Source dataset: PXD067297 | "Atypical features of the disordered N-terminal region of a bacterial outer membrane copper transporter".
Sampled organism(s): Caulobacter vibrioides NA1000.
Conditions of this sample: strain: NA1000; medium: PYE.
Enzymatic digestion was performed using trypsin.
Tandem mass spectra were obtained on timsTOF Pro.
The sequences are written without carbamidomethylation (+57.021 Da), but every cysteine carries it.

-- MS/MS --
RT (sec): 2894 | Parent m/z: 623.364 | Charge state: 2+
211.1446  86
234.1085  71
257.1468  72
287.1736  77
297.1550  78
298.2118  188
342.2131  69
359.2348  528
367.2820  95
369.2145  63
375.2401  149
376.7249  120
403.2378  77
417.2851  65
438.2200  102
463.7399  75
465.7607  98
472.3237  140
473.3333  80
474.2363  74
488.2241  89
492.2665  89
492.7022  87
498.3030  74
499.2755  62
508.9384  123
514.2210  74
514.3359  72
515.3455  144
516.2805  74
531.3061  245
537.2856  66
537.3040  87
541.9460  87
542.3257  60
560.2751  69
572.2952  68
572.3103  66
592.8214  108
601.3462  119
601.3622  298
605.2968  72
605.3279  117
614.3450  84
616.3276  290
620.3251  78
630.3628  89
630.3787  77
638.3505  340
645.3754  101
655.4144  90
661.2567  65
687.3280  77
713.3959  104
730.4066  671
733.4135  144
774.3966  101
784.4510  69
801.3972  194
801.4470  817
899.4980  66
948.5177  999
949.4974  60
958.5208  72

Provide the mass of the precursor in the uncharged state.
(m/z − 1.00728) × 2 = 1244.713 Da.

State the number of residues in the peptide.
It contains 11 residues.

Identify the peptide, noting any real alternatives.
LAIFAEEIALR (confidence 99%)

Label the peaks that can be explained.
359.2348 y3, 472.3237 y4, 601.3622 y5, 730.4066 y6, 801.4470 y7, 948.5177 y8, 531.3061 y9²⁺, 298.2118 b3, 774.3966 b7, 958.5208 b9, 342.2131 y3-NH3, 713.3959 y6-NH3, 465.7607 y8-H2O²⁺, 498.3030 b5-H2O

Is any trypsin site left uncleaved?
No site was missed.

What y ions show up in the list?
y3, y4, y5, y6, y7, y8 and y9.

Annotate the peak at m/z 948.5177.
The m/z 948.5177 peak is y8, meaning the last 8 residues (FAEEIALR), charge 1+.

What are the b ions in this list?
b3, b7 and b9.